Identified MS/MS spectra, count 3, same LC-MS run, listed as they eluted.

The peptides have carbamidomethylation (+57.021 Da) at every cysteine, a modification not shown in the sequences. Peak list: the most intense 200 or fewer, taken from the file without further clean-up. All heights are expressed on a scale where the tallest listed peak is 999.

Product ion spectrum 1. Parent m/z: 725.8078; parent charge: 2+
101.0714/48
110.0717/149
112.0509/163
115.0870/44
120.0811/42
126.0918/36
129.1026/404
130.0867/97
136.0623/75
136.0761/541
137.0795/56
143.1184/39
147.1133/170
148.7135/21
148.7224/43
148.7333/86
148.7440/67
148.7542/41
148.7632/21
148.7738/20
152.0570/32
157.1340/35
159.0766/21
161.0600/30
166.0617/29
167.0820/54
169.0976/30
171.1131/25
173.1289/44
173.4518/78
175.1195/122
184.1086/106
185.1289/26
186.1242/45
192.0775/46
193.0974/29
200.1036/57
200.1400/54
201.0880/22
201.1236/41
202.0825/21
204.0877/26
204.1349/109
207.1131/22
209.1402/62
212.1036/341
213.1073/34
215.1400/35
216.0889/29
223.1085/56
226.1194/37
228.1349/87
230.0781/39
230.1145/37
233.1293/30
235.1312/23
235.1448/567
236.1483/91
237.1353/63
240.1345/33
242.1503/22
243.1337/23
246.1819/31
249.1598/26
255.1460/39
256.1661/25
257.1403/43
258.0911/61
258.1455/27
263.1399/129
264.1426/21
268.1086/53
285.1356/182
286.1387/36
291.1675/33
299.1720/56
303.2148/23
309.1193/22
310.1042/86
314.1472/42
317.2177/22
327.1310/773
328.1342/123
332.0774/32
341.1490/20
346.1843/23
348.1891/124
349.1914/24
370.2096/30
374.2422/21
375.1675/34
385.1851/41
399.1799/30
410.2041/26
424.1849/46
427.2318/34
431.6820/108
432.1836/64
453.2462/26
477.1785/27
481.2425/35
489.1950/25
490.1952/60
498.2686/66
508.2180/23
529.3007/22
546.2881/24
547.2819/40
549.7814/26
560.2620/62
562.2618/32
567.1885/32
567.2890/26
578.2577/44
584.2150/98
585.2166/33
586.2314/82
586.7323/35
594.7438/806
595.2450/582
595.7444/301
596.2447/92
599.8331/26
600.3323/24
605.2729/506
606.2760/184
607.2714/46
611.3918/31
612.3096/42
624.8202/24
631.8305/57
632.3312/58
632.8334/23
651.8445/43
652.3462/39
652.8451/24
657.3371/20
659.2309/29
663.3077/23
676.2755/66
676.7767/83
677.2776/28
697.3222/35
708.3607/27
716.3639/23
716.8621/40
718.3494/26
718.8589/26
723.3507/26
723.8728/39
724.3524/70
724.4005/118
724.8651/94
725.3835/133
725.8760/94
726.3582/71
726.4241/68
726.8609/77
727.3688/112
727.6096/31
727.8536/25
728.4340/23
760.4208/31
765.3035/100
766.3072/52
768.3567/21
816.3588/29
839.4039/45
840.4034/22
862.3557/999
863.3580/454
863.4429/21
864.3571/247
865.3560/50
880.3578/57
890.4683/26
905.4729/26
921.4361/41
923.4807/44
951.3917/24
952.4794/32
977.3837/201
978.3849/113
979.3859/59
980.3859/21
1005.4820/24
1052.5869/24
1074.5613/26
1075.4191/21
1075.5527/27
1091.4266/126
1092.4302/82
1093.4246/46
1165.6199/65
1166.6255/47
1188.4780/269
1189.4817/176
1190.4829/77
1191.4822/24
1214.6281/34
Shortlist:
#1 VYPNDPCPCGSGK | 99%
Mods: only the fixed ones; Chemical formula: C60H91N17O21S2; Share of listed intensity explained: 63%
Explained peaks: 147.1133 y1 | 204.1349 y2 | 291.1675 y3 | 348.1891 y4 | 508.2180 y5 | 605.2729 y6 | 765.3035 y7 | 862.3557 y8 | 431.6820 y8(2+) | 977.3837 y9 | 489.1950 y9(2+) | 1091.4266 y10 | 1188.4780 y11 | 594.7438 y11(2+) | 676.2755 y12(2+) | 263.1399 b2 | 129.1026 y1-H2O | 130.0867 y1-NH3 | 186.1242 y2-H2O | 586.2314 y11-NH3(2+) | 235.1448 a2 | 184.1086 internal-PN-CO | 202.0825 internal-GSG | 212.1036 internal-PN | 230.0781 internal-ND | 258.0911 internal-PC | 327.1310 internal-PND | 375.1675 internal-YPN | 424.1849 internal-PNDP | 490.1952 internal-YPND | 584.2150 internal-PNDPC | 659.2309 internal-PCPCGS | 136.0761 Y immonium | 137.0795 Y immonium M+1 | 213.1073 internal-PN M+1 | 236.1483 a2 M+1 | 264.1426 b2 M+1 | 328.1342 internal-PND M+1 | 349.1914 y4 M+1 | 432.1836 y8(2+) M+1 | 585.2166 internal-PNDPC M+1 | 586.7323 y11-NH3(2+) M+1 | 595.2450 y11(2+) M+1 | 595.7444 y11(2+) M+2 | 596.2447 y11(2+) M+3 | 606.2760 y6 M+1 | 676.7767 y12(2+) M+1 | 677.2776 y12(2+) M+2 | 766.3072 y7 M+1 | 863.3580 y8 M+1 | 864.3571 y8 M+2 | 865.3560 y8 M+3 | 978.3849 y9 M+1 | 979.3859 y9 M+2 | 980.3859 y9 M+3 | 1092.4302 y10 M+1 | 1093.4246 y10 M+2 | 1189.4817 y11 M+1 | 1190.4829 y11 M+2 | 1191.4822 y11 M+3

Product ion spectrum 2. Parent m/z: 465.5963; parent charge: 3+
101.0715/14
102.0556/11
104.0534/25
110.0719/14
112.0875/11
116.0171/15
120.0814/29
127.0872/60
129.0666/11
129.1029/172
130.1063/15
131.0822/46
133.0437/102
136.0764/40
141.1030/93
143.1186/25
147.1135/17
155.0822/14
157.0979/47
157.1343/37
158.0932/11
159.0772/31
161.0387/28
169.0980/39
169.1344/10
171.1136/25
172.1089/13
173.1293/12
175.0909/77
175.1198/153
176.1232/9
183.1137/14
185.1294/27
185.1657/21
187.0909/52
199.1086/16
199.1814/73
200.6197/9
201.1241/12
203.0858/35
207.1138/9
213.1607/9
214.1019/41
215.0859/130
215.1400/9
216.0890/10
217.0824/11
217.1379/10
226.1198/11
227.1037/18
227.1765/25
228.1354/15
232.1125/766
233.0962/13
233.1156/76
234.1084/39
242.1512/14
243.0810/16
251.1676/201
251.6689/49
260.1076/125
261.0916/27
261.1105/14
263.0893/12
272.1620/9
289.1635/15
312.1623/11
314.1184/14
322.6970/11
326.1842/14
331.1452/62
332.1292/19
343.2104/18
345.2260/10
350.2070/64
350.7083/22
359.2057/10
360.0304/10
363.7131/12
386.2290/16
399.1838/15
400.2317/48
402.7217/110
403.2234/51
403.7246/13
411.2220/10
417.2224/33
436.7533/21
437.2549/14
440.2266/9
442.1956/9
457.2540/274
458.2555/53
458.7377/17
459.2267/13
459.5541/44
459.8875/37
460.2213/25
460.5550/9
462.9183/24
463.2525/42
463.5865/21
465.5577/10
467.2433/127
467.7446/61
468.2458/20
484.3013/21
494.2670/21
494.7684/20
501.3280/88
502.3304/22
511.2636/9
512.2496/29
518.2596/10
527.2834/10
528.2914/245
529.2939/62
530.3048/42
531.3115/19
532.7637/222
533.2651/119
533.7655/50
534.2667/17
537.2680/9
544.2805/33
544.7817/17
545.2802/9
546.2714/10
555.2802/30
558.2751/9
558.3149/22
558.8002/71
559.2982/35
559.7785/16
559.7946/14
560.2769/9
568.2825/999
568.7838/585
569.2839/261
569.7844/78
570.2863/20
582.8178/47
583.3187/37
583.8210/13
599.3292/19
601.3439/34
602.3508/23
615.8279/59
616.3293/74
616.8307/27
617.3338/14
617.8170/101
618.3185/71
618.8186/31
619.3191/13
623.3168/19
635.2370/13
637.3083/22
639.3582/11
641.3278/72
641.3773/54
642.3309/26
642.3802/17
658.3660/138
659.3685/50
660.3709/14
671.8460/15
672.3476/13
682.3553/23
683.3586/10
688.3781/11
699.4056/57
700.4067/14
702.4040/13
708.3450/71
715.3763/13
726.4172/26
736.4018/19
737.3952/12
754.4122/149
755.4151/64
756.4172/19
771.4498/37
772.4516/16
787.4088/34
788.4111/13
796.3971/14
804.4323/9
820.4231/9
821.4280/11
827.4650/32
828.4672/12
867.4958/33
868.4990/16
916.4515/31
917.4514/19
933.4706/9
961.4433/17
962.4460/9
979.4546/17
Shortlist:
#1 KAPEGTGIIAGGPAR | 99%
Mods: none; Chemical formula: C60H103N19O19; Share of listed intensity explained: 15%
Explained peaks: 175.1198 y1 | 343.2104 y3 | 172.1089 y3(2+) | 400.2317 y4 | 200.6197 y4(2+) | 457.2540 y5 | 528.2914 y6 | 641.3773 y7 | 641.3278 b7 | 754.4122 b8 | 867.4958 b9 | 158.0932 y1-NH3 | 326.1842 y3-NH3 | 440.2266 y5-NH3 | 511.2636 y6-NH3 | 183.1137 b2-NH3 | 623.3168 b7-H2O | 312.1623 b7-H2O(2+) | 736.4018 b8-H2O | 726.4172 a8 | 102.0556 E immonium | 112.0875 R-NH3 immonium | 176.1232 y1 M+1 | 458.2555 y5 M+1 | 529.2939 y6 M+1 | 642.3309 b7 M+1 | 642.3802 y7 M+1 | 755.4151 b8 M+1 | 756.4172 b8 M+2 | 868.4990 b9 M+1

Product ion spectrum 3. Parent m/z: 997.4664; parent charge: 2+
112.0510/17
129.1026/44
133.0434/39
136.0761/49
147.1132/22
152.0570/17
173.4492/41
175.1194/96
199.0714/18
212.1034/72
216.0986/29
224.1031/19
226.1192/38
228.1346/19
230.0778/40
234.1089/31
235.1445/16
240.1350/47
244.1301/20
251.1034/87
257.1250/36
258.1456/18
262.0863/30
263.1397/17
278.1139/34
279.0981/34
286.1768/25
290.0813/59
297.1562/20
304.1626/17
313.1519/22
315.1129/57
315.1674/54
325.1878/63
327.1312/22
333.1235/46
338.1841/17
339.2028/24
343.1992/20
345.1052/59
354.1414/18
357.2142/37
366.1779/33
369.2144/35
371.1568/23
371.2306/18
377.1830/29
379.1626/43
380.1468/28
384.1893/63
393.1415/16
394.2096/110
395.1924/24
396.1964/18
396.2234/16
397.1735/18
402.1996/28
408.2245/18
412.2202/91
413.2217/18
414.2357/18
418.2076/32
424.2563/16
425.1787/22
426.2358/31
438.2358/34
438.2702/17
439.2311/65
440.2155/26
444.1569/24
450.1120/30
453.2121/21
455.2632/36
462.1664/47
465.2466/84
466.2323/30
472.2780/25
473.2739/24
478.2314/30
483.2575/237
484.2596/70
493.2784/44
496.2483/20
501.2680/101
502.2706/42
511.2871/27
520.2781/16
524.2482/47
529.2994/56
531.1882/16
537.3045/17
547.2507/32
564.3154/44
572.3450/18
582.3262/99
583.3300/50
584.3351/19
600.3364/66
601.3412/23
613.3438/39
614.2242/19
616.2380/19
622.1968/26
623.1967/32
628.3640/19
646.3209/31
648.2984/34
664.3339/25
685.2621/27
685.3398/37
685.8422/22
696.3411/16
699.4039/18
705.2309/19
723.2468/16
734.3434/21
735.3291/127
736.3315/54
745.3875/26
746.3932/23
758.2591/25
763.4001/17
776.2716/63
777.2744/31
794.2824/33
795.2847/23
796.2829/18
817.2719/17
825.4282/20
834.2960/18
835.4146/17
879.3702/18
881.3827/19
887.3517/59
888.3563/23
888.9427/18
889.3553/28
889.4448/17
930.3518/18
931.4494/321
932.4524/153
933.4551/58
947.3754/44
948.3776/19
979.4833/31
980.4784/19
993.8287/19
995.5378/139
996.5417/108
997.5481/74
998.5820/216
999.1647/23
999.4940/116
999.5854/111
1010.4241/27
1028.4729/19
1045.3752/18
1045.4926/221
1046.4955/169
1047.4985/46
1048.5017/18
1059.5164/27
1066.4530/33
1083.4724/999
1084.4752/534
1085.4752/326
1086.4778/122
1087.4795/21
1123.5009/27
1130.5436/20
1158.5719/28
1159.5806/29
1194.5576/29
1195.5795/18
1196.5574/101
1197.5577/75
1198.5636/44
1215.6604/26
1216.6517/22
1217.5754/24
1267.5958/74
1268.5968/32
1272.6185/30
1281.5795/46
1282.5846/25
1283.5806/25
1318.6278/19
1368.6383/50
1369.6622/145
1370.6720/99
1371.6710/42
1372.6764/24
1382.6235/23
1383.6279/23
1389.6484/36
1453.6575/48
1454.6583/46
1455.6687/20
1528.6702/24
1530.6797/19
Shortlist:
#1 AANAGGVATSALEM[Oxidation]TQNSER | 90%
Mods: oxidation on M14; Chemical formula: C78H132N26O33S; Share of listed intensity explained: 7%
Explained peaks: 175.1194 y1 | 304.1626 y2 | 734.3434 y6 | 881.3827 y7 | 1010.4241 y8 | 1123.5009 y9 | 1194.5576 y10 | 1281.5795 y11 | 1382.6235 y12 | 1453.6575 y13 | 257.1250 b3 | 1059.5164 y9-CH4SO | 1130.5436 y10-CH4SO | 1217.5754 y11-CH4SO | 1318.6278 y12-CH4SO | 425.1787 b6-NH3 | 524.2482 b7-NH3 | 696.3411 b9-NH3 | 1282.5846 y11 M+1 | 1283.5806 y11 M+2 | 1383.6279 y12 M+1 | 1454.6583 y13 M+1 | 1455.6687 y13 M+2

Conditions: The sample: organism: mouse cecal microbiota; treatment: 100% U-13C glucose labelling; medium: deoxygenated M9 medium with 0.3 g/L sodium thioglycolate; setting: anaerobic incubation. Digestion enzyme: trypsin. MS2 spectra: HCD, acquired on Orbitrap Fusion Lumos.